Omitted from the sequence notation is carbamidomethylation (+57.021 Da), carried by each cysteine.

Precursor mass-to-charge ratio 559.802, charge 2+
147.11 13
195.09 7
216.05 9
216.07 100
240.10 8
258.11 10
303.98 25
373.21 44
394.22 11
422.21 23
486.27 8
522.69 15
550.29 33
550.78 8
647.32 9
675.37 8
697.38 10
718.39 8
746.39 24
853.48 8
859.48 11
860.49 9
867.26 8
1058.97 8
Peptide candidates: {"HGAGVPAGVPEK": "high, 99%"}
PTMs: none
Share of listed intensity explained: 38%
Marked peaks:
m/z 147.11: y1
m/z 195.09: b2
m/z 373.21: y3
m/z 394.22: a5
m/z 422.21: b5
m/z 647.32: b8
m/z 697.38: y7
m/z 718.39: a9
m/z 746.39: b9
m/z 853.48: y9

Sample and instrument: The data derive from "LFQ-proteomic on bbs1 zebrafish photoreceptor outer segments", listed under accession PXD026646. The sample was taken from Danio rerio. Experimental condition: material: photoreceptor outer segments (retina); genotype: bbs1 knockout; time: adult, 5 months; extract: sucrose gradient enriched outer segments. Protease used: trypsin. MS instrument: Q Exactive HF | fragmentation: HCD.